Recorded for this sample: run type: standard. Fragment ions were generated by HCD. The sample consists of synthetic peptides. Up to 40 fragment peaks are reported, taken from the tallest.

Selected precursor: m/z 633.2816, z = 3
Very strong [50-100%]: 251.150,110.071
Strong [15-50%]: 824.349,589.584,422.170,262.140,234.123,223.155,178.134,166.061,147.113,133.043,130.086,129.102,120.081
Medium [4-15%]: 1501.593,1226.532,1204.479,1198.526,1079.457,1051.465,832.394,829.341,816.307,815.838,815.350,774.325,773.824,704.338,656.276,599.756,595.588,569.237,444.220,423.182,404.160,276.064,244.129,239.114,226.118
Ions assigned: y1 (147.113) | y2 (262.140) | y3 (422.170) | y4 (569.237) | y5 (656.276) | y6 (816.307) | y9 (1204.479) | y12(2+) (773.824) | y13(2+) (824.349) | y14(3+) (595.588) | b2 (251.150) | y1-H2O (129.102) | y1-NH3 (130.086) | y2-H2O (244.129) | y3-H2O (404.160) | y13-H2O(2+) (815.350) | y13-NH3(2+) (815.838) | a2 (223.155) | internal-HT (239.114) | internal-C[+57.0215]D (276.064) | internal-TGER (444.220) | imm H (110.071) | imm F (120.081) | imm C(cam) (133.043) | y12(2+) isotope (774.325)
Possible peptides:
  LHTGERPYQC[+57.0215]SFC[+57.0215]DK (firm)
PTMs: carbamidomethylation on C10 and carbamidomethylation on C13
Elemental formula: C80H120N24O26S2
Precursor error: -0.9 ppm
Bonds covered: 10 of 14
Neutral mass: 1896.823 Da